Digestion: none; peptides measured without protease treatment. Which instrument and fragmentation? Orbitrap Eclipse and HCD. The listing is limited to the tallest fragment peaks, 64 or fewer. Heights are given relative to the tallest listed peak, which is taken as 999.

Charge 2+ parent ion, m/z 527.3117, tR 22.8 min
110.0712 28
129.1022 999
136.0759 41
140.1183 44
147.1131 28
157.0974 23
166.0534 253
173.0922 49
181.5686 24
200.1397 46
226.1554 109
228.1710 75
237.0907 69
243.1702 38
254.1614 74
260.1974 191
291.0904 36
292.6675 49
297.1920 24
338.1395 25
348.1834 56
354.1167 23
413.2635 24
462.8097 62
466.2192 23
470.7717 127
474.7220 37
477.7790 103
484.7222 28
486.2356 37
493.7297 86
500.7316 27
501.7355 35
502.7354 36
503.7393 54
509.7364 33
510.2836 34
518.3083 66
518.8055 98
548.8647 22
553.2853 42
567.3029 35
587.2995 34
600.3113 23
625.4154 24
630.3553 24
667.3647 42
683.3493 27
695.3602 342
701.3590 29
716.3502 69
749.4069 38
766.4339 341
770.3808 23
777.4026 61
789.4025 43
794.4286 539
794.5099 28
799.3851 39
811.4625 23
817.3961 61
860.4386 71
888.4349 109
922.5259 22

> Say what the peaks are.
y2 +KL 260.1974, b2 +RP 254.1614, b4 +QQ 510.2836, b5 +G 567.3029, b6 +Q 695.3602, b6(2+) 348.1834, b7 +V 794.4286, b8 +K 922.5259, y2-17 243.1702, b7-17 777.4026, a6 667.3647, a7 766.4339, parent-18(2+) 518.3083, parent-17(2+) 518.8055

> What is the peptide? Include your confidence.
RPQQGQVKL
Probability correct: 99%
Other candidates: n/a

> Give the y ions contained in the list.
y2.

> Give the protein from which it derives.
Nucleosome-remodeling factor subunit BPTF (BPTF, Q12830), residues 2265 to 2273.

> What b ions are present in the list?
b2, b4, b5, b6, b7 and b8.

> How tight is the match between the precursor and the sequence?
Calculated m/z 527.3118 implies an error of -0.2 ppm.